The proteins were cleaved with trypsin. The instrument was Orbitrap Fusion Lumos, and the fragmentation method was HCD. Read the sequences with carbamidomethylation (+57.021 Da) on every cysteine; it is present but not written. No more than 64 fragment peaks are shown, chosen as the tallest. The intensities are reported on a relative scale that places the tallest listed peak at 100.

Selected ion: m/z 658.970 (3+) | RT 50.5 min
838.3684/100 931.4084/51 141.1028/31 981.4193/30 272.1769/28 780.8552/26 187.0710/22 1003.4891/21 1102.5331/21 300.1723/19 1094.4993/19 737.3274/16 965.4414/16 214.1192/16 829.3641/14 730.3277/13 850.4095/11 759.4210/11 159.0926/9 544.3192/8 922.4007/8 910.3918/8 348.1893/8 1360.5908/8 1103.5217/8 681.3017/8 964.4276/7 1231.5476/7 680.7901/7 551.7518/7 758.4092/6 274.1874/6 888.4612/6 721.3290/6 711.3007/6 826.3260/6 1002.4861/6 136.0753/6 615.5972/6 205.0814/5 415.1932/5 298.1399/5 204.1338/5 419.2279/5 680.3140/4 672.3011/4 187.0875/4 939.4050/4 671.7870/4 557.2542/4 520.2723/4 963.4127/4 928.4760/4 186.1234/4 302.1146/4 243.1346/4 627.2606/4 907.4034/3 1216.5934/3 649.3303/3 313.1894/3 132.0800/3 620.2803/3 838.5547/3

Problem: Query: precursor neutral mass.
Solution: 1973.888 Da. Working: subtract the proton mass 1.00728 from the m/z, then multiply by 3.

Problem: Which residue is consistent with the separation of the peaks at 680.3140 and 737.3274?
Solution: The observed gap, 57.0134, agrees with the residue mass of glycine (G), 57.0215.

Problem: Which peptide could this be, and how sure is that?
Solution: IWDTVEEHDIGCTAGSGK (very strong, 99%)

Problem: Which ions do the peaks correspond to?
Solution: 204.13 [y2 +GK], 348.19 [y4 +GS], 419.23 [y5 +A], 520.27 [y6 +T], 680.31 [y7 +C], 737.33 [y8 +G], 850.41 [y9 +I], 965.44 [y10 +D], 551.75 [y11++ +H], 1231.55 [y12 +E], 1360.59 [y13 +E], 680.79 [y13++], 730.33 [y14++ +V], 780.86 [y15++ +T], 838.37 [y16++ +D], 931.41 [y17++ +W], 300.17 [b2 +IW], 415.19 [b3 +D], 186.12 [y2-H2O], 671.79 [y13-H2O++], 721.33 [y14-H2O++], 829.36 [y16-H2O++], 922.40 [y17-H2O++], 272.18 [a2], 302.11 [internal-WD], 159.09 [W immonium]

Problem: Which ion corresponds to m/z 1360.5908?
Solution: m/z 1360.5908: y13, the last 13 residues (EEHDIGCTAGSGK), charge 1+.

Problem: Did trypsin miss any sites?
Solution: There are none.

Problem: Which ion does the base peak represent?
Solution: The ion at m/z 838.3684 is y16++, corresponding to the last 16 residues (DTVEEHDIGCTAGSGK), charge 2+.

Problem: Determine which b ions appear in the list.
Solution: b2 and b3.